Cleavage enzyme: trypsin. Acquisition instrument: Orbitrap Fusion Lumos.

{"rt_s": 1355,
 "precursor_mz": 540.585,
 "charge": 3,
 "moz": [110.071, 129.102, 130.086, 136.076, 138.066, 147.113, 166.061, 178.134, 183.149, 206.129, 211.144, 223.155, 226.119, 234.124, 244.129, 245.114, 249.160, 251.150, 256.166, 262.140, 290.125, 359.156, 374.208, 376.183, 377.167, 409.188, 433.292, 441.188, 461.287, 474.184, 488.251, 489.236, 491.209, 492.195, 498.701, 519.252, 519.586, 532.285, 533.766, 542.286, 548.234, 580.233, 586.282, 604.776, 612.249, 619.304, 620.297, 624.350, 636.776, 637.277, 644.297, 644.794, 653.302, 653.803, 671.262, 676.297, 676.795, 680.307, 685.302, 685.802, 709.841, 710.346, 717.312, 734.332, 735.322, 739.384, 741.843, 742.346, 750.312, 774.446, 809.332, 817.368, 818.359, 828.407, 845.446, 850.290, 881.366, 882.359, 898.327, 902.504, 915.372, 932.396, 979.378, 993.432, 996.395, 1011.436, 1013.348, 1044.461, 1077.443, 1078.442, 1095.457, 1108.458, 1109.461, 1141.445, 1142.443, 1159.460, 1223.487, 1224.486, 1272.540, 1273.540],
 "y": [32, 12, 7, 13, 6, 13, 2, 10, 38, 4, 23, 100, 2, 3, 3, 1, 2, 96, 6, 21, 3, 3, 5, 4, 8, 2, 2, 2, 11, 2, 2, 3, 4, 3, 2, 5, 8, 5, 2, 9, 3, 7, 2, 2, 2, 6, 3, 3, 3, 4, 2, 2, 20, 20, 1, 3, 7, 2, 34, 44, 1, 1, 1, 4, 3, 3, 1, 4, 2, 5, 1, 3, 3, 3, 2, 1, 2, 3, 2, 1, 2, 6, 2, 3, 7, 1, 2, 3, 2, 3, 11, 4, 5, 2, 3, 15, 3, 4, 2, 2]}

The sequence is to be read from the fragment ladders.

The precursor appears at m/z 540.585 with charge 3+; its neutral mass is 1618.733 Da.

y fragments, read from the C-terminus, starting with one water and one proton (19.018):
y1 147.113: +128.095 = K
y2 262.140: +115.027 = D
y3 376.183: +114.043 = N
y4 491.209: +115.026 = D
y5 619.304: +128.095 = K
y6 734.332: +115.028 = D
y7 881.366: +147.034 = M(+15.99)
y8 996.395: +115.029 = perhaps D
y9 1159.460: +163.065 = Y
y10 1272.540: +113.080 = L/I
Subtracting the last y ion from MH+: 347.20 = a gap (residues unknown)

b ions read from the N-terminal end; the starting point is a proton (1.007):
b2 251.150: +250.143 = possibly H + L/I (order not shown)
b4 461.287: +210.137 = possibly L/I + P (order not shown)
b5 624.350: +163.063 = Y
b6 739.384: +115.034 = perhaps D

Given the precursor mass, the b ion at 251.150 and the y ion at 1272.540 break bonds that are 97.06 apart: P

Reading, N- to C-terminus: [250.143 Da]PLY[115.034 Da]M(ox)DKDNDK (unresolved stretches are given as masses). Each L may be isoleucine.

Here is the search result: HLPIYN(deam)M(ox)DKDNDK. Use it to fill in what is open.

250.143 = HL (calculated 250.143)
115.034 = N(deam) (calculated 115.027)
Whole peptide: calculated 1618.730 Da, measured 1618.733.

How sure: very strong, 99%
Explained peaks:
imm(H)	110.071
y1-H2O	129.102
y1-NH3	130.086
imm(Y)	136.076
y1	147.113
internal LP-CO	183.149
internal LP	211.144
a2	223.155
y2-H2O	244.129
y2-NH3	245.114
b2	251.150
y2	262.140
y3-NH3	359.156
internal PIY	374.208
y3	376.183
y7-CH4SO++	409.188
a4	433.292
y7++	441.188
b4	461.287
y4-NH3	474.184
internal PIYN(deam)	489.236
y4	491.209
y8++	498.701
parent-CH4SO+++	519.252
parent-CH4SO+++ M+1	519.586
y9-CH4SO++	548.234
y9++	580.233
y10-CH4SO++	604.776
y5	619.304
b5	624.350
y10++	636.776
y10++ M+1	637.277
y11-CH4SO++	653.302
y11-CH4SO++ M+1	653.803
y11-H2O++	676.297
y11-NH3++	676.795
y11++	685.302
y11++ M+1	685.802
y12-CH4SO++	709.841
y12-CH4SO++ M+1	710.346
y6-NH3	717.312
y6	734.332
b6	739.384
y12++	741.843
y7-CH4SO	817.368
y7	881.366
y8-CH4SO	932.396
y8	996.395
y9-CH4SO	1095.457
y9-H2O	1141.445
y9	1159.460
y10	1272.540
y10 M+1	1273.540